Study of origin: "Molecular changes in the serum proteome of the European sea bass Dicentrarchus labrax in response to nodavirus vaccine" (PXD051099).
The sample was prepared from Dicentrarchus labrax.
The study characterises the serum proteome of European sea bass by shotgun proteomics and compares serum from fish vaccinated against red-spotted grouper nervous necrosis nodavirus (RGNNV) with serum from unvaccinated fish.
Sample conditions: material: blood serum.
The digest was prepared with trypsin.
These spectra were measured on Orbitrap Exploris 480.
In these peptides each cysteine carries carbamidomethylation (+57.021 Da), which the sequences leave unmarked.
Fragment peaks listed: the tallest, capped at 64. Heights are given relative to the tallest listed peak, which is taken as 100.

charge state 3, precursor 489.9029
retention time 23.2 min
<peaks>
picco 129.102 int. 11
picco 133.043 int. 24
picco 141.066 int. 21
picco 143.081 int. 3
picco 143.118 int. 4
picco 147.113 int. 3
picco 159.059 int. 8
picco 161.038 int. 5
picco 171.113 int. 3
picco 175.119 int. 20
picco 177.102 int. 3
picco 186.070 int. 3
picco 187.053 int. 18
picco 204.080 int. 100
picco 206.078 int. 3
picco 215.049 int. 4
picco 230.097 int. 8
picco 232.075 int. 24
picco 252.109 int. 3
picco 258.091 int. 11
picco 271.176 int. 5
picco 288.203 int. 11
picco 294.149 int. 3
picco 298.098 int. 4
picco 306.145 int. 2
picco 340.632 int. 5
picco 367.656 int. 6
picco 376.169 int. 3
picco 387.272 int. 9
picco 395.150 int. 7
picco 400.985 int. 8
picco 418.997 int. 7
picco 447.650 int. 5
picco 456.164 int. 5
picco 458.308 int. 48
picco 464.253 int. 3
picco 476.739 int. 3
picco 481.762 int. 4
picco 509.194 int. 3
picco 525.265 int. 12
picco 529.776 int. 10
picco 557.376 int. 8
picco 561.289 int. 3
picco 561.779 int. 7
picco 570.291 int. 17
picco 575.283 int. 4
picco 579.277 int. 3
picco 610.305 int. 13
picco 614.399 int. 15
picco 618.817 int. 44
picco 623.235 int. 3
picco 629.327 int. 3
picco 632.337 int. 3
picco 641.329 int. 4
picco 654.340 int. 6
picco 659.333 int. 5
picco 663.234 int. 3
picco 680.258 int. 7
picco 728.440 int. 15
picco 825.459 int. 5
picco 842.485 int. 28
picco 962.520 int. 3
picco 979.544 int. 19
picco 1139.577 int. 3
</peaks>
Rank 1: CAPCHNNGVAVLR, 0.99
Mods: only the fixed ones
Monoisotopic mass: 1466.6871 Da
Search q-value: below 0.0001
Order taken from the database: none
Fragment assignments: 133.043 a(1); 143.118 VA-CO internal; 171.113 VA internal; 175.119 y(1); 204.080 a(2); 230.097 PC-CO internal; 232.075 b(2); 252.109 HN internal; 258.091 PC internal; 271.176 y(2)-NH3; 288.203 y(2); 298.098 CH internal; 387.272 y(3); 395.150 PCH internal; 447.650 b(8)-NH3++; 456.164 b(8)++; 458.308 y(4); 481.762 y(9)-NH3++; 509.194 PCHN internal; 557.376 y(5); 561.779 y(10)-NH3++; 570.291 y(10)++; 610.305 y(11)-NH3++; 614.399 y(6); 618.817 y(11)++; 623.235 PCHNN internal; 654.340 y(12)++; 680.258 PCHNNG internal; 728.440 y(7); 825.459 y(8)-NH3; 842.485 y(8); 962.520 y(9)-NH3; 979.544 y(9); 1139.577 y(10)